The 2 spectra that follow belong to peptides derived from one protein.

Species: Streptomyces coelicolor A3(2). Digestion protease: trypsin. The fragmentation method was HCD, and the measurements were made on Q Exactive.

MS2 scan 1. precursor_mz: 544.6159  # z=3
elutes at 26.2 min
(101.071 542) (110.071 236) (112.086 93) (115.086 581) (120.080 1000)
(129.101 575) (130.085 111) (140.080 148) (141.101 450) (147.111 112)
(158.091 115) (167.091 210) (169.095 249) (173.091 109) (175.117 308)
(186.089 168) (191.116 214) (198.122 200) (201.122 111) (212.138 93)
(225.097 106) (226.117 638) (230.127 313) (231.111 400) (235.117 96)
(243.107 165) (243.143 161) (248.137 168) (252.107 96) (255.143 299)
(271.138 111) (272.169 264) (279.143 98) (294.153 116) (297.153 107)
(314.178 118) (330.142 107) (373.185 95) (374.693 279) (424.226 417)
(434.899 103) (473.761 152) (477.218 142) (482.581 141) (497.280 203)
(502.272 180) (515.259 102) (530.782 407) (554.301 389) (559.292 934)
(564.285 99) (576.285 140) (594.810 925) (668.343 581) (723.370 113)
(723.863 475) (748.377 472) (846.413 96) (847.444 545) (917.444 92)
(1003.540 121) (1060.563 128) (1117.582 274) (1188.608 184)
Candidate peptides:
* APQFAGGGVVH(cam)GPQPR 0.90
Ion assignments: imm. Q at 101.071 | imm. H at 110.071 | imm. R-NH3 at 112.086 | imm. F at 120.080 | a2+ at 141.101 | y1-NH3+ at 158.091 | b2+ at 169.095 | y1+ at 175.117 | int. PQ-CO at 198.122 | int. PQ at 226.117 | int. AGGG at 243.107 | int. H(cam)G at 252.107 | y2-NH3+ at 255.143 | int. GGGV at 271.138 | y2+ at 272.169 | b3-H2O+ at 279.143 | int. VH(cam) at 294.153 | b3+ at 297.153 | int. PQF at 373.185 | y6++ at 374.693 | y7++ at 424.226 | y8++ at 473.761 | int. H(cam)GPQ at 477.218 | y4+ at 497.280 | y9++ at 502.272 | b5+ at 515.259 | y10++ at 530.782 | y5+ at 554.301 | y11++ at 559.292 | y12++ at 594.810 | y13++ at 668.343 | y14-NH3++ at 723.863 | y6+ at 748.377 | y7+ at 847.444 | y9+ at 1003.540 | y10+ at 1060.563 | y11+ at 1117.582 | y12+ at 1188.608

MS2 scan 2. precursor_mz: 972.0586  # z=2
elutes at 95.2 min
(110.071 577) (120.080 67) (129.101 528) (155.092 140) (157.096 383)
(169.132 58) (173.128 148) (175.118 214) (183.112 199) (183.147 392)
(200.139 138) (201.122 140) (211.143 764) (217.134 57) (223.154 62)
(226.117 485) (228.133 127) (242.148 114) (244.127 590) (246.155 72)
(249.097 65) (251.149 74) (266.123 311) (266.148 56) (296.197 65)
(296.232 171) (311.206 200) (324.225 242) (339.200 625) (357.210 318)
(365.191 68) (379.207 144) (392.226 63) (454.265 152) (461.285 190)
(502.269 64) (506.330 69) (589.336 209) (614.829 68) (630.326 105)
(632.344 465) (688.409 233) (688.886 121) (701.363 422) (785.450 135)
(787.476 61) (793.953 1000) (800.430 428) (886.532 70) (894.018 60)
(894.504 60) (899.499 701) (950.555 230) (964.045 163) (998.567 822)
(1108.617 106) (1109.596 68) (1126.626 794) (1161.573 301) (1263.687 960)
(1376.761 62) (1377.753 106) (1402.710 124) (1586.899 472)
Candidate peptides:
* (carb)-ISIPLIHQVVVAQNAAAR 0.90
Ion assignments: imm. H at 110.071 | a1+ at 129.101 | b1+ at 157.096 | int. SI-CO at 173.128 | y1+ at 175.118 | int. SI-H2O at 183.112 | int. IP-CO at 183.147 | int. QV-CO at 200.139 | int. SI at 201.122 | int. IP at 211.143 | int. IH-CO at 223.154 | b2-H2O+ at 226.117 | int. QV at 228.133 | b2+ at 244.127 | y2+ at 246.155 | int. IH at 251.149 | int. HQ at 266.123 | int. IPL at 324.225 | b3-H2O+ at 339.200 | b3+ at 357.210 | int. HQV at 365.191 | int. IHQ at 379.207 | b4+ at 454.265 | int. PLIH at 461.285 | y5+ at 502.269 | y6+ at 630.326 | y12++ at 632.344 | int. PLIHQV at 688.409 | y13++ at 688.886 | y7+ at 701.363 | y15++ at 793.953 | y8+ at 800.430 | y17++ at 894.018 | y9+ at 899.499 | y10+ at 998.567 | y11-NH3+ at 1109.596 | y11+ at 1126.626 | y12+ at 1263.687 | y13+ at 1376.761 | y15+ at 1586.899

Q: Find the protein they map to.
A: Large ribosomal subunit protein uL4 (rplD, Q9L0D9).

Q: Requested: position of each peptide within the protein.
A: ISIPLIHQVVVAQNAAAR (29-46), APQFAGGGVVHGPQPR (81-96).

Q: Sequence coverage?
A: Coverage: 34 of 219 residues, 16%.